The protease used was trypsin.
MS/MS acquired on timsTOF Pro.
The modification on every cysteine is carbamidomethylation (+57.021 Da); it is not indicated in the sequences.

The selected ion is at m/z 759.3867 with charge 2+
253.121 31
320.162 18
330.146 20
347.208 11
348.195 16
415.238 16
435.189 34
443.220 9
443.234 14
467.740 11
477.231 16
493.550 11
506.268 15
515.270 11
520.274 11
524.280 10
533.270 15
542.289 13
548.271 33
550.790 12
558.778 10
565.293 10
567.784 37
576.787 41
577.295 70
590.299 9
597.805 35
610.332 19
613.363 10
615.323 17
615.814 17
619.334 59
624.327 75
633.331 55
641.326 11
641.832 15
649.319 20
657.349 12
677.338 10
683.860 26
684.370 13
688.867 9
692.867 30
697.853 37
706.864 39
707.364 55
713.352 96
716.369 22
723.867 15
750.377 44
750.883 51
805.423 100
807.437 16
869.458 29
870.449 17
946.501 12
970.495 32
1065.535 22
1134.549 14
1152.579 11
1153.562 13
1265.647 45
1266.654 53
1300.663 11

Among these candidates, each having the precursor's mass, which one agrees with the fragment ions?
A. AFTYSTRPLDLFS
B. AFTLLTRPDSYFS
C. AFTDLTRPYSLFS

Answer: C
The counts of b and y ions that match are 8 for A, 6 for B and 18 for C.

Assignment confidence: 99%
Fragment matches: 253.121 (y2 +FS), 713.352 (y6), 869.458 (y7 +R), 970.495 (y8 +T), 542.289 (y9^2 +L), 723.867 (y12^2 +FTD), 320.162 (b3 +AFT), 435.189 (b4 +D), 548.271 (b5 +L), 649.319 (b6 +T), 805.423 (b7 +R), 1065.535 (b9 +PY), 533.270 (b9^2), 1152.579 (b10 +S), 576.787 (b10^2), 1265.647 (b11 +L), 633.331 (b11^2), 706.864 (b12^2 +F), 348.195 (y3-18), 477.231 (y8-17^2), 641.326 (y11-18^2), 443.234 (b8-17^2), 1134.549 (b10-18), 567.784 (b10-18^2), 624.327 (b11-18^2), 697.853 (b12-18^2), 520.274 (a5), 750.377 (precursor-18^2), 750.883 (precursor-17^2), 641.832 (y11-18^2 13C), 707.364 (b12^2 13C), 1266.654 (b11 13C)